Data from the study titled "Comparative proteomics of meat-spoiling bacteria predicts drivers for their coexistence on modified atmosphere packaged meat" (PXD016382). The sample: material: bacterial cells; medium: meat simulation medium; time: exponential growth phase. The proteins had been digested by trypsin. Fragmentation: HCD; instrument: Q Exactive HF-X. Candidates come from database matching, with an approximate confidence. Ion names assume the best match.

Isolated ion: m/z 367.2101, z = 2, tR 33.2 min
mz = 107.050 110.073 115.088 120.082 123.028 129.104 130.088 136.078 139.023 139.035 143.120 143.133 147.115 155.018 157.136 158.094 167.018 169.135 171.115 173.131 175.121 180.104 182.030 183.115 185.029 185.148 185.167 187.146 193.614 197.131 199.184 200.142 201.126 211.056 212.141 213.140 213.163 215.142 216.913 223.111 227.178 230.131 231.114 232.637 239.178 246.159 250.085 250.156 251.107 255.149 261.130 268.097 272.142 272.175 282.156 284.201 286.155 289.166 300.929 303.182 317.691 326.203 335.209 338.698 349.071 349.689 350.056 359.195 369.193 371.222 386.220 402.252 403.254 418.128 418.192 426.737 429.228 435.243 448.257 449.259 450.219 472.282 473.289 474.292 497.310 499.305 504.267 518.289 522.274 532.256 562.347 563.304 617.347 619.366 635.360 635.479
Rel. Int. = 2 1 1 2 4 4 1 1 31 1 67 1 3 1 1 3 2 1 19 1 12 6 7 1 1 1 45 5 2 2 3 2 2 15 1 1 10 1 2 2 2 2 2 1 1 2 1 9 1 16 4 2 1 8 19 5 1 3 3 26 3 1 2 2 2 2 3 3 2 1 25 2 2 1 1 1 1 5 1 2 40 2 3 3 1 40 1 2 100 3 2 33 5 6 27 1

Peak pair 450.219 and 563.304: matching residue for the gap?
Here the gap is 113.085, a match for leucine or isoleucine (L/I) with its residue mass of 113.084.

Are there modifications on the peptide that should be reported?
Yes, oxidation on M4.

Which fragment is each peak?
- 143.12: a2
- 158.09: y1-NH3
- 171.12: b2
- 175.12: y1
- 246.16: y2
- 250.16: y5-CH4SO(2+)
- 282.16: y5(2+)
- 284.20: b3
- 286.16: y3-NH3
- 303.18: y3
- 335.21: p-CH4SO(2+)
- 338.70: y6(2+)
- 386.22: y4-CH4SO
- 450.22: y4
- 499.31: y5-CH4SO
- 563.30: y5

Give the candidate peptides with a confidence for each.
GLLM(+15.99)GAR [99%]

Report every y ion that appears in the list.
y1, y2, y3, y4, y5 and y6.

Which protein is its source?
DAK2 domain-containing protein (KII88_03830, A0AB35FYT3, Leuconostoc gelidum), residues 76 to 82; it is shared, with other genes numbering 7.